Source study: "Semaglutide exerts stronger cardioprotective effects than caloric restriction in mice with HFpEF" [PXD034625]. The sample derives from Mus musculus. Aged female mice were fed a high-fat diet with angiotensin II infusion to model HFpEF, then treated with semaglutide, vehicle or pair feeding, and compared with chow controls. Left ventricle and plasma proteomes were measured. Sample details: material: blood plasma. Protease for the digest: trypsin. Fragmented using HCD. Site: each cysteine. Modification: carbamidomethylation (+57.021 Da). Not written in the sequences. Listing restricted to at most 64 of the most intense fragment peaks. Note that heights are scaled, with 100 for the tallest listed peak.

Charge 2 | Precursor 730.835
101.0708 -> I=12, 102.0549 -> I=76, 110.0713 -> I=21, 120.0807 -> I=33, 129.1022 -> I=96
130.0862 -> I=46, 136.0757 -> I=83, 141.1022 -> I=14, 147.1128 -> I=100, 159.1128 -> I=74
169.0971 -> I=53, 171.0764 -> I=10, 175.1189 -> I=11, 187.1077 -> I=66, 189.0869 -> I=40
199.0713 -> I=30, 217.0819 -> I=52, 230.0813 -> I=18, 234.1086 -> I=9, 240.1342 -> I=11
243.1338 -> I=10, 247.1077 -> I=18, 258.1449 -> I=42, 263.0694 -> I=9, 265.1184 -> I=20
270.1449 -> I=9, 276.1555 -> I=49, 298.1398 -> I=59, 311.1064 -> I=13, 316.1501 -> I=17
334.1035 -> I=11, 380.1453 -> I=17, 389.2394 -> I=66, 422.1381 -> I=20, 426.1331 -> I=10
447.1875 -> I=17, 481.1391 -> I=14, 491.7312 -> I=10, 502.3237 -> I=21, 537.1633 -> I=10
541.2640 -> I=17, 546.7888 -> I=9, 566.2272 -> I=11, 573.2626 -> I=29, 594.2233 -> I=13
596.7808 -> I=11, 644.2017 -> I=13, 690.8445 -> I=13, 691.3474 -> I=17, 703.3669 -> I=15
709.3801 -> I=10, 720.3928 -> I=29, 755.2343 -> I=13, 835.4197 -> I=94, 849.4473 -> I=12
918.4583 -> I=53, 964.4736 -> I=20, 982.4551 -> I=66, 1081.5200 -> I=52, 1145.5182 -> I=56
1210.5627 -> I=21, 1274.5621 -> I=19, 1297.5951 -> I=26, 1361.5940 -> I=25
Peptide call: VSEYM(+15.99)DW(+31.99)ILEK - 0.90
PTMs: oxidation on M5 and dioxidation on W7; Formula: C65H97N13O23S; Theoretical neutral mass: 1459.6541 Da; Matched intensity: 83%; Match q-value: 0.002; From protein: Plasma kallikrein (Klkb1, P26262); Taxon: Mus musculus; Measured neutral mass: 1459.655 Da; Order not fixed by the main ion series: none
Ions assigned:
101.0708 -> I=12 [n/a], 102.0549 -> I=76 [imm(E)], 110.0713 -> I=21 [n/a], 120.0807 -> I=33 [n/a], 129.1022 -> I=96 [y1-18]
130.0862 -> I=46 [y1-17], 136.0757 -> I=83 [imm(Y)], 141.1022 -> I=14 [n/a], 147.1128 -> I=100 [y1], 159.1128 -> I=74 [a2]
169.0971 -> I=53 [b2-18], 171.0764 -> I=10 [n/a], 175.1189 -> I=11 [n/a], 187.1077 -> I=66 [b2], 189.0869 -> I=40 [internal SE-28]
199.0713 -> I=30 [internal SE-18], 217.0819 -> I=52 [internal SE], 230.0813 -> I=18 [n/a], 234.1086 -> I=9 [n/a], 240.1342 -> I=11 [n/a]
243.1338 -> I=10 [internal LE], 247.1077 -> I=18 [n/a], 258.1449 -> I=42 [y2-18], 263.0694 -> I=9 [internal M(+15.99)D], 265.1184 -> I=20 [n/a]
270.1449 -> I=9 [n/a], 276.1555 -> I=49 [y2], 298.1398 -> I=59 [b3-18], 311.1064 -> I=13 [internal YM(+15.99)], 316.1501 -> I=17 [b3]
334.1035 -> I=11 [internal DW(+31.99)], 380.1453 -> I=17 [internal SEY], 389.2394 -> I=66 [y3], 422.1381 -> I=20 [n/a], 426.1331 -> I=10 [internal YM(+15.99)D]
447.1875 -> I=17 [internal DW(+31.99)I], 481.1391 -> I=14 [internal M(+15.99)DW(+31.99)], 491.7312 -> I=10 [y7^2], 502.3237 -> I=21 [y4], 537.1633 -> I=10 [n/a]
541.2640 -> I=17 [y8-64^2], 546.7888 -> I=9 [n/a], 566.2272 -> I=11 [n/a], 573.2626 -> I=29 [y8^2], 594.2233 -> I=13 [internal M(+15.99)DW(+31.99)I]
596.7808 -> I=11 [n/a], 644.2017 -> I=13 [internal YM(+15.99)DW(+31.99)], 690.8445 -> I=13 [n/a], 691.3474 -> I=17 [n/a], 703.3669 -> I=15 [y5-17]
709.3801 -> I=10 [n/a], 720.3928 -> I=29 [y5], 755.2343 -> I=13 [n/a], 835.4197 -> I=94 [y6], 849.4473 -> I=12 [n/a]
918.4583 -> I=53 [y7-64], 964.4736 -> I=20 [n/a], 982.4551 -> I=66 [y7], 1081.5200 -> I=52 [y8-64], 1145.5182 -> I=56 [y8]
1210.5627 -> I=21 [y9-64], 1274.5621 -> I=19 [y9], 1297.5951 -> I=26 [y10-64], 1361.5940 -> I=25 [y10]